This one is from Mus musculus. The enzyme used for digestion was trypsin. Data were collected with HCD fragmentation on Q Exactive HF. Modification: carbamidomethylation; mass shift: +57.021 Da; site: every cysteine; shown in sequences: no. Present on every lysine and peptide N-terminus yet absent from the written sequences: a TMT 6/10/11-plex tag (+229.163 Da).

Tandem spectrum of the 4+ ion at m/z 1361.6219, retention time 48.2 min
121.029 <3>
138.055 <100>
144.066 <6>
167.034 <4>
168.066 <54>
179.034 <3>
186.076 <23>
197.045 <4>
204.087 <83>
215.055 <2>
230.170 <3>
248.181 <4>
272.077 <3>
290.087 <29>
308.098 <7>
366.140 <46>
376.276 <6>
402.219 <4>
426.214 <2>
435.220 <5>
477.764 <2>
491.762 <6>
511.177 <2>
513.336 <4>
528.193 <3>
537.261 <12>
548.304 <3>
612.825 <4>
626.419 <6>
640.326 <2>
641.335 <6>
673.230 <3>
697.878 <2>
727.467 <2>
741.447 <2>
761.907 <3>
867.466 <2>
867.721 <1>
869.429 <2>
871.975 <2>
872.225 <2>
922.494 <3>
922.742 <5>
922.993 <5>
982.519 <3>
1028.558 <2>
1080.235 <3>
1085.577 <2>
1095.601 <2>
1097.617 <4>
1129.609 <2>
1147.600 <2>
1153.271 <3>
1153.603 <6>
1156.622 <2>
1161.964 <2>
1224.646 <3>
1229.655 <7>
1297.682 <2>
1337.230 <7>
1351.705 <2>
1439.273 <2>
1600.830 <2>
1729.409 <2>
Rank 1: GDTHTQILEGLQFNLTQTSEADIHK with an N-glycan of about 2189 Da, composition not settled, 90%
Neutral mass: 5442.458 Da
Peaks accounted for:
  138.055 HexNAc fragment
  144.066 HexNAc fragment
  168.066 HexNAc-2H2O
  186.076 HexNAc-H2O
  204.087 HexNAc
  230.170 whole tag
  366.140 HexHexNAc
  376.276 y1
  402.219 b2
  426.214 b6-18^2
  435.220 b6^2
  491.762 b7^2
  513.336 y2
  528.193 Hex2HexNAc
  548.304 b8^2
  612.825 b9^2
  626.419 y3
  640.326 b4
  641.335 b10^2
  697.878 b11^2
  741.447 y4
  761.907 b12^2
  869.429 b6
  982.519 b7
  1028.558 y7
  1085.577 Y0^3
  1095.601 b8
  1129.609 y8
  1153.271 Y1^3
  1153.603 Y1^3 isotope
  1224.646 b9
  1729.409 Y1^2